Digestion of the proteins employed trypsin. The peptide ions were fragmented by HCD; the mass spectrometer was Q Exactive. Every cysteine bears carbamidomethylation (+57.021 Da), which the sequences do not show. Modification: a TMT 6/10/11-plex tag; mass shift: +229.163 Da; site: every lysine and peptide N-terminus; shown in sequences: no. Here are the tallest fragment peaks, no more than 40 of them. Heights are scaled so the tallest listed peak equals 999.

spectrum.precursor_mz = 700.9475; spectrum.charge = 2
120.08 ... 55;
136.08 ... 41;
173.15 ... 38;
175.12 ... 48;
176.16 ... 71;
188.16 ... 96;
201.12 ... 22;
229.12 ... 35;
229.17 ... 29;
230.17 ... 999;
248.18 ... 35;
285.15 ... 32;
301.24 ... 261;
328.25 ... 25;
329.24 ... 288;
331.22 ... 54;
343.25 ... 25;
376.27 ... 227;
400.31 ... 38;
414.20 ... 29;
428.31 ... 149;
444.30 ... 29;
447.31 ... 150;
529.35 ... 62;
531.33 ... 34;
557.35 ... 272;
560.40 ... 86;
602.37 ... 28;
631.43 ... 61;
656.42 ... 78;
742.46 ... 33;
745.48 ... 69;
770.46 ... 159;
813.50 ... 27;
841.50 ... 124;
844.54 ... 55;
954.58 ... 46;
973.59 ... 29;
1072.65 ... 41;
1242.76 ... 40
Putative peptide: VVEVNALAK (99%)
Modifications: only the fixed ones | Calculated monoisotopic mass: 1399.8804 Da | Error: +0.0 ppm | Cleavages seen: 8 of 8 | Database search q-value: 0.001 | Precursor neutral mass: 1399.880 Da
Peak annotations: 230.17 (whole tag) | 329.24 (b1) | 557.35 (b3) | 301.24 (a1) | 376.27 (y1) | 770.46 (b5) | 447.31 (y2) | 428.31 (b2) | 841.50 (b6) | 560.40 (y3) | 656.42 (b4) | 745.48 (y5) | 529.35 (a3) | 631.43 (y4) | 844.54 (y6) | 954.58 (b7) | 1072.65 (y8) | 400.31 (a2) | 229.12 (VE internal) | 742.46 (a5) | 285.15 (VNA internal) | 973.59 (y7) | 414.20 (EVNA internal) | 813.50 (a6) | 201.12 (VE-CO internal)